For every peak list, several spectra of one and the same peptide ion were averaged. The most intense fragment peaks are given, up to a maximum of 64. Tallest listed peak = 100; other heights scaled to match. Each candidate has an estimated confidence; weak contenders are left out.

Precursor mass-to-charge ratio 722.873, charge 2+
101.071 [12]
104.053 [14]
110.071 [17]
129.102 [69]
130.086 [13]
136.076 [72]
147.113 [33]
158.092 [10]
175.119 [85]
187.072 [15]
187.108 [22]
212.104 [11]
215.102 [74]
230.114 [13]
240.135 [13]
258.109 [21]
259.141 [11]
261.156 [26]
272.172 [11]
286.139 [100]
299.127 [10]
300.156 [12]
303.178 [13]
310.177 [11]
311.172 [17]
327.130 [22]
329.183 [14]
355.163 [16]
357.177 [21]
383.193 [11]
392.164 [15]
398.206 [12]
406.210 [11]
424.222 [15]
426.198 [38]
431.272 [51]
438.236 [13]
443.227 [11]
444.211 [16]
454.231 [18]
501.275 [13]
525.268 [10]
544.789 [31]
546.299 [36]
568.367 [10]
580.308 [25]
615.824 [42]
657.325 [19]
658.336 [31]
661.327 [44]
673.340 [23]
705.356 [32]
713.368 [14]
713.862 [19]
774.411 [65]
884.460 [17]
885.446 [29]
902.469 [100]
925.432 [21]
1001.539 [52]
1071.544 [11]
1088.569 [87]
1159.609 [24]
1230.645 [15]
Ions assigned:
101.07: immonium Q
158.09: y(1)-NH3
175.12: y(1)
187.07: internal DA
187.11: a(2)
212.10: internal AAS-H2O
215.10: b(2)
230.11: internal AAS
258.11: internal DAA
286.14: b(3)
303.18: y(2)
329.18: a(4)
357.18: b(4)
426.20: b(5)-H2O
431.27: y(3)
443.23: y(7)-NH3++
444.21: b(5)
501.28: y(8)++
525.27: b(6)-H2O
544.79: y(9)++
546.30: y(4)
580.31: y(10)++
615.82: y(11)++
661.33: y(5)
673.34: y(12)++
713.86: precursor-H2O++
774.41: y(6)
884.46: y(7)-H2O
885.45: y(7)-NH3
902.47: y(7)
1001.54: y(8)
1071.54: y(9)-NH3
1088.57: y(9)
1159.61: y(10)
1230.65: y(11)
Putative peptide: VDAASVQLDDKQR (very strong, 99%)
Monoisotopic mass: 1443.7318 Da; Matched intensity: 66%; Cleavages seen: 12 of 12; Source protein: Uncharacterized protein YgiM (ygiM, P0ADT8); Location: 155-167; Stretches of unproven order: none

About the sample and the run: In terms of species, the sample is from Escherichia coli. Fragmentation = HCD.